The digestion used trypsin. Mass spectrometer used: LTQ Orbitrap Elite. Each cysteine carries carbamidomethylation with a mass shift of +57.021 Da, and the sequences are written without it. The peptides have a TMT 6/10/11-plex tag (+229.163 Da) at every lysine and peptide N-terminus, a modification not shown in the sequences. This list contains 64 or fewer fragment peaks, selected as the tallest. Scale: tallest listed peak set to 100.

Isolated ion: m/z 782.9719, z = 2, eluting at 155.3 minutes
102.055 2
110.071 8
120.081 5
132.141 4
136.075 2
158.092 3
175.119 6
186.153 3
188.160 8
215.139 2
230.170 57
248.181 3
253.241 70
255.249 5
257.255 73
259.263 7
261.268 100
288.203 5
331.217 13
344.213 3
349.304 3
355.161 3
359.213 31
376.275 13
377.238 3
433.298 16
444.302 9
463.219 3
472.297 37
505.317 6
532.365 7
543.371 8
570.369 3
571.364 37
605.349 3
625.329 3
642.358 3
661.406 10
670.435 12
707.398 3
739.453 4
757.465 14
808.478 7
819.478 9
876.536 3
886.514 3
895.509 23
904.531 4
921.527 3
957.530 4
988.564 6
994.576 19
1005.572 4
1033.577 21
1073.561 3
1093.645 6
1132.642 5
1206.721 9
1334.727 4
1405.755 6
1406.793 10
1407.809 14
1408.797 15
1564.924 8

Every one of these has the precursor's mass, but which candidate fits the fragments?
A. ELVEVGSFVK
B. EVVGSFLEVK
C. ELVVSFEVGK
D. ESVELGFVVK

C (ELVVSFEVGK). Matched b and y ions stand at 7 for A, 3 for B, 17 for C and 3 for D.

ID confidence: very high
Peak assignments: Imm-E = 102.06 | Imm-F = 120.08 | whole tag = 230.17 | a1 = 331.22 | b1 = 359.21 | y1 = 376.28 | y2 = 433.30 | a2 = 444.30 | int. VSFE = 463.22 | b2 = 472.30 | y3 = 532.37 | a3 = 543.37 | b3 = 571.36 | y4 = 661.41 | b4 = 670.44 | b5-H2O = 739.45 | b5 = 757.47 | y5 = 808.48 | a6 = 876.54 | b6-H2O = 886.51 | y6 = 895.51 | b6 = 904.53 | y7 = 994.58 | b7 = 1033.58 | y8 = 1093.65 | b8 = 1132.64 | y9 = 1206.72 | precursor = 1564.92